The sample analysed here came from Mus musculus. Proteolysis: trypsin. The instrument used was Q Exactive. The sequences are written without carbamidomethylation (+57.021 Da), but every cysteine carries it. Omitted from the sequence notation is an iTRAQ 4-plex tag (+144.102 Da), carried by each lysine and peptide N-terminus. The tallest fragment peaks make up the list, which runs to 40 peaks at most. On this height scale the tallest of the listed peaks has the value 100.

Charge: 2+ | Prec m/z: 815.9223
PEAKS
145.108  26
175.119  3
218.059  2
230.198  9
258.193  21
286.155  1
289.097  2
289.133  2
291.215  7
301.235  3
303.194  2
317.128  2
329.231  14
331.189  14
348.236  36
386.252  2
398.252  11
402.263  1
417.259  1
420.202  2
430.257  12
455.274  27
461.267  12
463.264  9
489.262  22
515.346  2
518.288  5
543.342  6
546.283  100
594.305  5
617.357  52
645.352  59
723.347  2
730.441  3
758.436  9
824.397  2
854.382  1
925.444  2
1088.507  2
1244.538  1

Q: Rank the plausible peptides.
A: WVIYTTEMN[Deamidated]GK [almost certain, 99%]

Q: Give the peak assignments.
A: 348.236 -> y2, 145.108 -> tag ion, 331.189 -> b1, 430.257 -> b2, 463.264 -> y3, 291.215 -> y1, 543.342 -> b3, 594.305 -> y4, 303.194 -> a1, 925.444 -> y7, 824.397 -> y6, 1088.507 -> y8, 515.346 -> a3, 723.347 -> y5, 402.263 -> a2

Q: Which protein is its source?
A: NADH dehydrogenase [ubiquinone] 1 alpha subcomplex subunit 12 (Ndufa12, Q7TMF3), residues 61 to 71.

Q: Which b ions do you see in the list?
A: b1, b2 and b3.

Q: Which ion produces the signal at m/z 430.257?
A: Peak m/z 430.257 -> b2: the first 2 residues (WV), charge 1+.

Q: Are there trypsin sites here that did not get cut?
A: No missed cleavages.